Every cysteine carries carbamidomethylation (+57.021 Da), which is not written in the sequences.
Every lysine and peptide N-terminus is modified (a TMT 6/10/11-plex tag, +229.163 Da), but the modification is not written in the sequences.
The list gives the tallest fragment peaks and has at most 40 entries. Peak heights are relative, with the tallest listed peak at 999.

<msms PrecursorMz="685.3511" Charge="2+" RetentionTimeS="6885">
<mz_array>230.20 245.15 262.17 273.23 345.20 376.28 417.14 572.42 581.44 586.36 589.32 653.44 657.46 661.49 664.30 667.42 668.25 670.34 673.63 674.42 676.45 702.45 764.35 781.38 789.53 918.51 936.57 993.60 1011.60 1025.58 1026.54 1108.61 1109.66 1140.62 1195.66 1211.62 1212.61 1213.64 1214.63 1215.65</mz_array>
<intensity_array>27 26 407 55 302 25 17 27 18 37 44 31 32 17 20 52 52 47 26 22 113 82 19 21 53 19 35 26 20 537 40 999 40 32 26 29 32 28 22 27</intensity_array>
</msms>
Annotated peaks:
- y2, 262.17
- y6, 668.25
- y7, 781.38
- y9, 1025.58
- b1, 345.20
- b3, 589.32
- b4, 702.45
- b5, 789.53
- b6, 936.57
- b7, 993.60
- b8, 1108.61
- b9, 1195.66
- y2-NH3, 245.15
- b6-H2O, 918.51
- precursor-H2O(2+), 676.45
- y9 M+1, 1026.54
- b8 M+1, 1109.66
Rank 1: DPFLSFGDSR
How sure: secure
Next best: n/a
Formula: C59[13C]4H93N14[15N]O19
Calculated mass: 1368.6877 Da
Mass error: -0.0 ppm
Cleavages seen: 8 of 9
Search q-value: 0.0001
Protein match: BCL11 transcription factor A (BCL11A, Q9H165)
Protein positions: 671-680
Neutral mass: 1368.688 Da

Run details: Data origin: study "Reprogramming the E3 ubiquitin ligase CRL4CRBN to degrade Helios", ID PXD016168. Species: Homo sapiens. Sample conditions: run type: fraction series; strain: Jurkat; material: cells; health: T-cell acute lymphoblastic leukemia cell line; time: 4 hours; tmt channels: vehicle (DMSO) x3, ALV1 1 µM, ALV2 1 µM; fraction: 10. The enzyme used for digestion was trypsin. Run on Orbitrap Fusion Lumos, fragmented with CID. MS2 resolution: low (0.5 m/z tolerance).